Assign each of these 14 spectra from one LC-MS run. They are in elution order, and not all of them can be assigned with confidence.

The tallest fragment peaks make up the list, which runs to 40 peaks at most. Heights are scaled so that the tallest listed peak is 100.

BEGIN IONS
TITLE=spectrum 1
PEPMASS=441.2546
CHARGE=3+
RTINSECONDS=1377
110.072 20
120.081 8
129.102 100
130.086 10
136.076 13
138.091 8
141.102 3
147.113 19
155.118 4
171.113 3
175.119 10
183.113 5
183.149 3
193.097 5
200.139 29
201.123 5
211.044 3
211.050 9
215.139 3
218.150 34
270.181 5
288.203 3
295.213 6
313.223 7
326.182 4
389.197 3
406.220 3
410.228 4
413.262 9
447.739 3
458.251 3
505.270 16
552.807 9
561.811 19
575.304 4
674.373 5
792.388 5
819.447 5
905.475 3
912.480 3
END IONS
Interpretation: AKLPTHVEIDAK, very high
Mods: none; Calculated monoisotopic mass: 1320.7402 Da; Mass error: +1.4 ppm; Backbone bonds with an ion: 8 of 11
Fragment annotation: 147.113 y1+, 218.150 y2+, 575.304 y5+, 674.373 y6+, 406.220 y7++, 912.480 y8+, 505.270 y9++, 561.811 y10++, 200.139 b2+, 313.223 b3+, 552.807 b10++, 129.102 y1-H2O+, 130.086 y1-NH3+, 201.123 y2-NH3+, 447.739 y8-H2O++, 183.113 b2-NH3+, 295.213 b3-H2O+, 110.072 Imm-H

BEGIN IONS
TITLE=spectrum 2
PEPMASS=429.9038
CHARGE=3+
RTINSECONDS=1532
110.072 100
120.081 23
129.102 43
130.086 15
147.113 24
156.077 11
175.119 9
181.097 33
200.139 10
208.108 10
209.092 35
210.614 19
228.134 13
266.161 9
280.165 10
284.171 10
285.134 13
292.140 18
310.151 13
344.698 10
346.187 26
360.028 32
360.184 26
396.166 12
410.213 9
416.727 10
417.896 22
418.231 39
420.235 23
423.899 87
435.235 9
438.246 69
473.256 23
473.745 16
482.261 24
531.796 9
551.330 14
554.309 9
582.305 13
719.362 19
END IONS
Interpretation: QPVQFHIPGHK, very high
Mods: none; Calculated monoisotopic mass: 1286.6884 Da; Mass error: +0.9 ppm; Backbone bonds with an ion: 8 of 10
Fragment annotation: 147.113 y1+, 284.171 y2+, 438.246 y4+, 551.330 y5+, 344.698 y6++, 418.231 y7++, 482.261 y8++, 531.796 y9++, 129.102 y1-H2O+, 130.086 y1-NH3+, 266.161 y2-H2O+, 420.235 y4-H2O+, 473.745 y8-NH3++, 208.108 b2-H2O+, 209.092 b2-NH3+, 435.235 b4-H2O+, 582.305 b5-H2O+, 719.362 b6-H2O+, 360.184 b6-H2O++, 416.727 b7-H2O++, 423.899 p-H2O+++, 200.139 int. VQ-CO, 228.134 int. VQ, 285.134 int. FH, 292.140 int. PGH, 110.072 Imm-H, 120.081 Imm-F

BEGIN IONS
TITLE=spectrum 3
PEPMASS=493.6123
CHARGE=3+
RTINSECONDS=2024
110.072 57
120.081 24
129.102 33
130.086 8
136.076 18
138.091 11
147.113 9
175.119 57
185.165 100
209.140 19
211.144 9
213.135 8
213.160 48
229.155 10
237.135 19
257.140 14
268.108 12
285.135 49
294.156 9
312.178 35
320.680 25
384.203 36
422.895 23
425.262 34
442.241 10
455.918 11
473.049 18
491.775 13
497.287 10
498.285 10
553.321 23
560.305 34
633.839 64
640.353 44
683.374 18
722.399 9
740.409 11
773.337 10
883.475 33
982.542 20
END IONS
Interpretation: IVFHVGSVSQIHR, very high
Mods: none; Calculated monoisotopic mass: 1477.8154 Da; Mass error: -0.2 ppm; Backbone bonds with an ion: 11 of 12
Fragment annotation: 175.119 y1+, 312.178 y2+, 425.262 y3+, 213.135 y3++, 553.321 y4+, 640.353 y5+, 320.680 y5++, 883.475 y8+, 442.241 y8++, 982.542 y9+, 491.775 y9++, 560.305 y10++, 633.839 y11++, 422.895 y11+++, 683.374 y12++, 455.918 y12+++, 213.160 b2+, 497.287 b4+, 740.409 b7+, 722.399 b7-H2O+, 185.165 a2+, 209.140 int. HV-CO, 237.135 int. HV, 257.140 int. FH-CO, 285.135 int. FH, 294.156 int. HVG, 384.203 int. VFH, 110.072 Imm-H, 120.081 Imm-F

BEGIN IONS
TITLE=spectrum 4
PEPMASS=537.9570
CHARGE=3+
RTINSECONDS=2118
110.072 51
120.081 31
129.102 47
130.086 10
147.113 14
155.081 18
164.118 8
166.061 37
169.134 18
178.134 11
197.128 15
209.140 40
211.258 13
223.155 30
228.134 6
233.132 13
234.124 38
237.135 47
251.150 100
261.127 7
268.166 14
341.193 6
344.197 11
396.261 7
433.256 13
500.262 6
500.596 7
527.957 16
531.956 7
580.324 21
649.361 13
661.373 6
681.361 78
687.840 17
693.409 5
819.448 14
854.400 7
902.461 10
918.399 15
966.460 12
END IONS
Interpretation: LHPGLKPEM(ox)FDALK, low
Fragment annotation: 147.113 y1+, 966.460 y8+, 681.361 y12++, 500.262 y13+++, 251.150 b2+, 129.102 y1-H2O+, 130.086 y1-NH3+, 902.461 y8-CH4SO+, 649.361 y12-CH4SO++, 223.155 a2+, 531.956 p-H2O+++, 268.166 int. PGL, 396.261 int. PGLK, 110.072 Imm-H, 120.081 Imm-F, 500.596 y13+++ M+1

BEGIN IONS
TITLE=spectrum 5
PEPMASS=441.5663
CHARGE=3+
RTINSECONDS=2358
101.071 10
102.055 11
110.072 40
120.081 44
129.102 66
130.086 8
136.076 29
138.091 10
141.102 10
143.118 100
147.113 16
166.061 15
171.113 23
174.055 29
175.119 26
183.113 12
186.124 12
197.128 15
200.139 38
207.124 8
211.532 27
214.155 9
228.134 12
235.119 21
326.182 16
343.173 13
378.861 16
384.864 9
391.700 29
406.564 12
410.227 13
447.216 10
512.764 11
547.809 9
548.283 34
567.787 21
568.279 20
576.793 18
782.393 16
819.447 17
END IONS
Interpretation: GIQLEPHPFER, very high
Mods: none; Calculated monoisotopic mass: 1321.6779 Da; Mass error: -0.6 ppm; Backbone bonds with an ion: 6 of 10
Fragment annotation: 175.119 y1+, 548.283 y4+, 343.173 y5++, 782.393 y6+, 391.700 y6++, 512.764 y8++, 576.793 y9++, 384.864 y9+++, 171.113 b2+, 447.216 y7-H2O++, 567.787 y9-H2O++, 568.279 y9-NH3++, 143.118 a2+, 207.124 int. PH-CO, 235.119 int. PH, 101.071 Imm-Q, 102.055 Imm-E, 110.072 Imm-H, 120.081 Imm-F

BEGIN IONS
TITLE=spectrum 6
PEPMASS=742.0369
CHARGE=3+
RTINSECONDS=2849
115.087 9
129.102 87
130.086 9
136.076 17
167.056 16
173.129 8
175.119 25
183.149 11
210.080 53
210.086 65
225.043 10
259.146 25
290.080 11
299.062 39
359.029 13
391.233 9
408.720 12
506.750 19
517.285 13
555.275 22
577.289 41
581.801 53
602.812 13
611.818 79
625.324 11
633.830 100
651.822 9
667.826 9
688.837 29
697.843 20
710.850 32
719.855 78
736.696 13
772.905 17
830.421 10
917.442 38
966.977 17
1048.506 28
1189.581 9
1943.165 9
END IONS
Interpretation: KYVC[+71.0371]DTSVVLNDALDEGRR, high
Fragment annotation: 175.119 y1+, 517.285 y4+, 259.146 y4++, 408.720 y7++, 772.905 y14++, 830.421 y15++, 917.442 y16++, 966.977 y17++, 1048.506 y18++, 391.233 b3+, 581.801 b10-NH3++, 136.076 Imm-Y

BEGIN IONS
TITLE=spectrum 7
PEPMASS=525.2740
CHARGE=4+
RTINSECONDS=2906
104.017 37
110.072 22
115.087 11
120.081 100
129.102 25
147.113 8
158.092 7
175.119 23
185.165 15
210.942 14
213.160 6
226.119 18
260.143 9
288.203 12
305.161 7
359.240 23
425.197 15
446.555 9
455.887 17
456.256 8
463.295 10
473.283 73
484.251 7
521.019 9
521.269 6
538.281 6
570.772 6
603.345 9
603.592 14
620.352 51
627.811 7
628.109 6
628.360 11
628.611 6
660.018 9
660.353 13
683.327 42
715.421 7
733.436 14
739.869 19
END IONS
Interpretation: C[+71.0371]IHLSEEKEPQIFNAIR, high
Fragment annotation: 175.119 y1+, 288.203 y2+, 359.240 y3+, 473.283 y4+, 620.352 y5+, 733.436 y6+, 425.197 b3+, 538.281 b4+, 570.772 b9++, 683.327 b11++, 455.887 b11+++, 739.869 b12++, 158.092 y1-NH3+, 456.256 y4-NH3+, 260.143 a2+, 521.019 p-NH3++++, 226.119 int. PQ, 110.072 Imm-H, 120.081 Imm-F, 521.269 p-NH3++++ M+1

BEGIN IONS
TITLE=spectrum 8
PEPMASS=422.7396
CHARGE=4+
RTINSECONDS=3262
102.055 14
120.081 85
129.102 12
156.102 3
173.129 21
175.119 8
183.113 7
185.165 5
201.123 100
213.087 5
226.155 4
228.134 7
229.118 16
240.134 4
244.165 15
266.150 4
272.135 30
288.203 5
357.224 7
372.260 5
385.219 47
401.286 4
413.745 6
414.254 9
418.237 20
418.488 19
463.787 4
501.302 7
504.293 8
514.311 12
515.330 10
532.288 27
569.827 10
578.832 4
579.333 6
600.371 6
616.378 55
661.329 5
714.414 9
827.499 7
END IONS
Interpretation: RDLFETVLNVEKPK, very high
Mods: none; Calculated monoisotopic mass: 1686.9305 Da; Mass error: -0.7 ppm; Backbone bonds with an ion: 11 of 13
Fragment annotation: 244.165 y2+, 372.260 y3+, 501.302 y4+, 600.371 y5+, 714.414 y6+, 827.499 y7+, 414.254 y7++, 463.787 y8++, 514.311 y9++, 578.832 y10++, 272.135 b2+, 385.219 b3+, 532.288 b4+, 661.329 b5+, 129.102 y1-H2O+, 226.155 y2-H2O+, 569.827 y10-H2O++, 357.224 a3+, 504.293 a4+, 418.237 p-H2O++++, 418.488 p-NH3++++, 173.129 int. TV-CO, 183.113 int. TV-H2O, 201.123 int. TV, 228.134 int. LN, 229.118 int. DL, 102.055 Imm-E, 120.081 Imm-F, 579.333 y10++ M+1

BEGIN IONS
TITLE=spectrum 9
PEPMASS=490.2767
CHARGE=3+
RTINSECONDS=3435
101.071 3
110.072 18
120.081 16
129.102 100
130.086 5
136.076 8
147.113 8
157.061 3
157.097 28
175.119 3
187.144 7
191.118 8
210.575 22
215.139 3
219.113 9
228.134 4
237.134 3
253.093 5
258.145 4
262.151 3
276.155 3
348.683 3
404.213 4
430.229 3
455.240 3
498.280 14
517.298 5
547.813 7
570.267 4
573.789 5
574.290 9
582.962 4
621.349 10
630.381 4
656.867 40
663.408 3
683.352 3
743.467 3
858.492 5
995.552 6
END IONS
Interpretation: GVAFVHDILLQEK, very high
Mods: none; Calculated monoisotopic mass: 1467.8086 Da; Mass error: -0.2 ppm; Backbone bonds with an ion: 11 of 12
Fragment annotation: 147.113 y1+, 276.155 y2+, 404.213 y3+, 517.298 y4+, 630.381 y5+, 743.467 y6+, 858.492 y7+, 995.552 y8+, 498.280 y8++, 547.813 y9++, 621.349 y10++, 656.867 y11++, 157.097 b2+, 228.134 b3+, 130.086 y1-NH3+, 258.145 y2-H2O+, 129.102 a2+, 191.118 int. AF-CO, 219.113 int. AF, 237.134 int. VH, 253.093 int. HD, 455.240 int. AFVH, 101.071 Imm-Q, 110.072 Imm-H, 120.081 Imm-F

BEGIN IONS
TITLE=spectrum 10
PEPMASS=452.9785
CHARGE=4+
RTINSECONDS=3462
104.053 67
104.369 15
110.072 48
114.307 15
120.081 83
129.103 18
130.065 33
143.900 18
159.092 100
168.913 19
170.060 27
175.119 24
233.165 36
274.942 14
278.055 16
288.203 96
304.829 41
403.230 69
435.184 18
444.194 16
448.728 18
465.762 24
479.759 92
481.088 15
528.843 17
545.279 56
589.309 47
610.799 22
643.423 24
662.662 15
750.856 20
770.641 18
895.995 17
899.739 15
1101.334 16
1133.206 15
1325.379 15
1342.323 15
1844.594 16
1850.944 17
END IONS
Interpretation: LLHTDHIQMMWDLR, high
Mods: none; Calculated monoisotopic mass: 1807.8862 Da; Mass error: -0.7 ppm; Backbone bonds with an ion: 6 of 13
Fragment annotation: 175.119 y1+, 288.203 y2+, 403.230 y3+, 589.309 y4+, 479.759 b8++, 545.279 b9++, 610.799 b10++, 104.053 Imm-M, 110.072 Imm-H, 159.092 Imm-W

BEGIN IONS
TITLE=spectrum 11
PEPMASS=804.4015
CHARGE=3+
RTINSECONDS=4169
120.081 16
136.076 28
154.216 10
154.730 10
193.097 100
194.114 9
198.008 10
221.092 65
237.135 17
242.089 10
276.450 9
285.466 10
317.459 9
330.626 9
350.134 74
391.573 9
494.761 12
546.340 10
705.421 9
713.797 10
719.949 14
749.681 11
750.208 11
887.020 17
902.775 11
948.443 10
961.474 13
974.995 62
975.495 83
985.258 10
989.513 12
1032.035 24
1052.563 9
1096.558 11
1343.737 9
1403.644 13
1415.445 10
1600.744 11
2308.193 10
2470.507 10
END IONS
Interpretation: GYEIPIVHVNADDPEAC[+71.0371]LSAVK, low
Fragment annotation: 494.761 y9++, 1403.644 y13+, 974.995 y18++, 221.092 b2+, 350.134 b3+, 194.114 y4-NH3++, 193.097 a2+, 237.135 int. VH, 546.340 int. PIVHV, 136.076 Imm-Y, 975.495 y18++ M+1

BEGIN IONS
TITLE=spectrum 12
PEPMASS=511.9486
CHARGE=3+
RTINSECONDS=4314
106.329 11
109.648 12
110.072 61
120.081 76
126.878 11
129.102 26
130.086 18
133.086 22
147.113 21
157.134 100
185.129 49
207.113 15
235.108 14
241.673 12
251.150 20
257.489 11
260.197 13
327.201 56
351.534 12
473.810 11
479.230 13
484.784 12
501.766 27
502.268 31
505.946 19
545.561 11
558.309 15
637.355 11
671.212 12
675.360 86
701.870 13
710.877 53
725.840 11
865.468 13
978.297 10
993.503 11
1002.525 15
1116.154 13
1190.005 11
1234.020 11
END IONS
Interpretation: LASFIHIDTEFLK, very high
Mods: none; Calculated monoisotopic mass: 1532.8239 Da; Mass error: +0.1 ppm; Backbone bonds with an ion: 8 of 12
Fragment annotation: 147.113 y1+, 260.197 y2+, 637.355 y5+, 865.468 y7+, 1002.525 y8+, 501.766 y8++, 558.309 y9++, 675.360 y11++, 710.877 y12++, 185.129 b2+, 129.102 y1-H2O+, 130.086 y1-NH3+, 701.870 y12-H2O++, 157.134 a2+, 505.946 p-H2O+++, 207.113 int. SF-CO, 235.108 int. SF, 251.150 int. IH, 110.072 Imm-H, 120.081 Imm-F, 502.268 y8++ M+1

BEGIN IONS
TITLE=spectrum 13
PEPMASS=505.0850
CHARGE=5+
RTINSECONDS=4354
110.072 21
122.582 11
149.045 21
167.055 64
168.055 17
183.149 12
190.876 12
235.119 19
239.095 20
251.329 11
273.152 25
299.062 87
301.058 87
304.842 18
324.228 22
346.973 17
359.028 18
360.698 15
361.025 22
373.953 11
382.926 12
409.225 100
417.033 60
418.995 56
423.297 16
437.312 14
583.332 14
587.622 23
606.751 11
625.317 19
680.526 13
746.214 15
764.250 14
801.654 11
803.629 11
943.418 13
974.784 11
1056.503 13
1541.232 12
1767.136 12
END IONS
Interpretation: VPILLLLGEHEVIYDPHSALHR, low
Fragment annotation: 583.332 y5+, 360.698 y6++, 409.225 y7++, 273.152 y7+++, 423.297 b4+, 110.072 Imm-H

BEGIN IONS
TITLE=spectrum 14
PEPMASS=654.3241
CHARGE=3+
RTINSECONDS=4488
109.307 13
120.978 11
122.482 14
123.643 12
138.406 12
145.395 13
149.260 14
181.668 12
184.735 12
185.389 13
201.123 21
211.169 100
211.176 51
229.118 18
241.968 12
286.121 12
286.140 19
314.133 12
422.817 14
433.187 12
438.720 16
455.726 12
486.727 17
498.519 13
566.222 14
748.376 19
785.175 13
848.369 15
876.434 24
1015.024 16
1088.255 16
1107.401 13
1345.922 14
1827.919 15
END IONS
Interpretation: VEGVEGMAQALQM(ox)IQQGR, low
Fragment annotation: 748.376 y6+, 876.434 y7+, 438.720 y7++, 229.118 b2+, 286.140 b3+, 201.123 a2+

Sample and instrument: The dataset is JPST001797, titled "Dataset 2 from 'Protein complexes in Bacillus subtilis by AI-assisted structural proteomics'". Organism(s): Bacillus subtilis subsp. subtilis str. 168. Recorded for this sample: strain: 168; material: cell debris (insoluble fraction); treatment: in-cell crosslinking with DSSO; fraction: SCX 14. The proteins were cleaved with trypsin. Spectra from Q Exactive HF.